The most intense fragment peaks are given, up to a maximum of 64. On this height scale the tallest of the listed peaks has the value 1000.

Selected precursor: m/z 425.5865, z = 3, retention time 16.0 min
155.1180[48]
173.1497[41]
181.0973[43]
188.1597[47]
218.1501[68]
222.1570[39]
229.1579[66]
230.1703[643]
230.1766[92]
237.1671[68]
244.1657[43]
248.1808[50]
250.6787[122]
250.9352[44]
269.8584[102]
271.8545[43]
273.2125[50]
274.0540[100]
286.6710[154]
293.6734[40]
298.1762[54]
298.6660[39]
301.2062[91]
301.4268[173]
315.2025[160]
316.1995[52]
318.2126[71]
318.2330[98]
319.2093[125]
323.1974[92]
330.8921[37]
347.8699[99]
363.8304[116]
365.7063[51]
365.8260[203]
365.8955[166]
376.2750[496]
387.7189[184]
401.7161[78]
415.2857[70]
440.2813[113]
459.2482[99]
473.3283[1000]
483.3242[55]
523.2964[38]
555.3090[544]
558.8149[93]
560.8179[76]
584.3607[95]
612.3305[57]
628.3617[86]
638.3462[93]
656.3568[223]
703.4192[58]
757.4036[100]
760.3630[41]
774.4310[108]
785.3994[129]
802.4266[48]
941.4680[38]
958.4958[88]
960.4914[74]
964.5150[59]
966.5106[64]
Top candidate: [TMT6plex]-ARDTEPK[TMT6plex]
Chance of being right: 95%
Mods: a TMT 6/10/11-plex tag on the N-terminus and a TMT 6/10/11-plex tag on K7
Theoretical neutral mass: 1273.7396 Da
Error: -1.5 ppm
Cleavages seen: 5 of 6
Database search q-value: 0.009
From protein: IQ motif and SEC7 domain-containing protein 1 (Iqsec1, Q8R0S2)
Location: 274-280
Precursor neutral mass: 1273.738 Da
Order taken from the database: T4-E5
Annotated peaks: [(376.28, "y1"), (473.33, "y2"), (237.17, "y2 2+"), (703.42, "y4"), (301.21, "b1"), (229.16, "b2 2+"), (286.67, "b3 2+"), (802.43, "b5"), (401.72, "b5 2+"), (584.36, "y3-H2O"), (440.28, "b2-NH3"), (555.31, "b3-NH3"), (656.36, "b4-NH3"), (785.40, "b5-NH3"), (273.21, "a1"), (774.43, "a5"), (230.17, "cleaved tag")]

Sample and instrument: The material is from Mus musculus. Proteolysis was carried out with trypsin. Fragmentation: HCD; instrument: Q Exactive HF.